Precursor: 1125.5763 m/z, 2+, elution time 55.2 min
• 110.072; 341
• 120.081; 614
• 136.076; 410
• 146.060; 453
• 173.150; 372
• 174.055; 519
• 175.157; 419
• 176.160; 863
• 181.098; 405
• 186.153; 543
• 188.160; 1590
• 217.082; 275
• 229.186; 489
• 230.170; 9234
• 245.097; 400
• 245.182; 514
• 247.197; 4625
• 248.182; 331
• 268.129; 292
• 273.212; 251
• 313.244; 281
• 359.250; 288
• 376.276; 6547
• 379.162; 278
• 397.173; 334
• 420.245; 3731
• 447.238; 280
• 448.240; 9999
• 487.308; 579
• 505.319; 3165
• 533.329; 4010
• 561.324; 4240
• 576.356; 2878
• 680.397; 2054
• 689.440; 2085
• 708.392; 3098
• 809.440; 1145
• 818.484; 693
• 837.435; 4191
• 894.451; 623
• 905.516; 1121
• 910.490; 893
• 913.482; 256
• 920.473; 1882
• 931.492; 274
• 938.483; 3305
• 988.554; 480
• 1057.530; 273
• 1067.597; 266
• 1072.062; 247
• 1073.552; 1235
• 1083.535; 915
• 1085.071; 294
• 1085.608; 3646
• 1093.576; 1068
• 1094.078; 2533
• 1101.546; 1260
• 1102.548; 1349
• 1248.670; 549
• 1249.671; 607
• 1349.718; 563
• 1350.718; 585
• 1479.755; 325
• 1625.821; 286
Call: (+229.16)-W(+31.99)LFETYPM(+15.99)SELAEK(+229.16) (confidence 0.80); alternatively (+229.16)-W(+31.99)LFETYP(+15.99)MSELAEK(+229.16) (confidence 0.05)
Too few site-determining ions to place the modification firmly.
Protein match: Xin actin-binding repeat-containing protein 1 (Xirp1, O70373)
Observed mass: 2249.138 Da
Labelled peaks (best match): 376.276: y1 | 505.319: y2 | 576.356: y3 | 689.440: y4 | 818.484: y5 | 905.516: y6 | 448.240: b1 | 561.324: b2 | 708.392: b3 | 837.435: b4 | 938.483: b5 | 1101.546: b6 | 359.250: y1-NH3 | 487.308: y2-H2O | 988.554: y7-CH4SO | 1085.608: y8-CH4SO | 1248.670: y9-CH4SO | 1349.718: y10-CH4SO | 1625.821: y12-CH4SO | 920.473: b5-H2O | 1083.535: b6-H2O | 420.245: a1 | 533.329: a2 | 680.397: a3 | 809.440: a4 | 910.490: a5 | 1073.552: a6 | 1093.576: prec-CH4SO^2 | 217.082: internal-SE | 245.097: internal-PM(+15.99) | 120.081: imm. F | 136.076: imm. Y | 230.170: tag ion | 1094.078: prec-CH4SO^2 M+1 | 1102.548: b6 M+1 | 1249.671: y9-CH4SO M+1 | 1350.718: y10-CH4SO M+1

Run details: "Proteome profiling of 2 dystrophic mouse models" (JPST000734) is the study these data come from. Taxonomy: Mus musculus. Recorded for this sample: strain: C57BL/6 background; material: tibialis anterior muscle; health: mixed: healthy and Duchenne muscular dystrophy models; time: 16 weeks of age; multiplexed genotypes: wild type, mdx, mdx52 (3 mice each); fraction: IEF fraction 39. Digested with trypsin. Instrument: Q Exactive (fragmentation by HCD).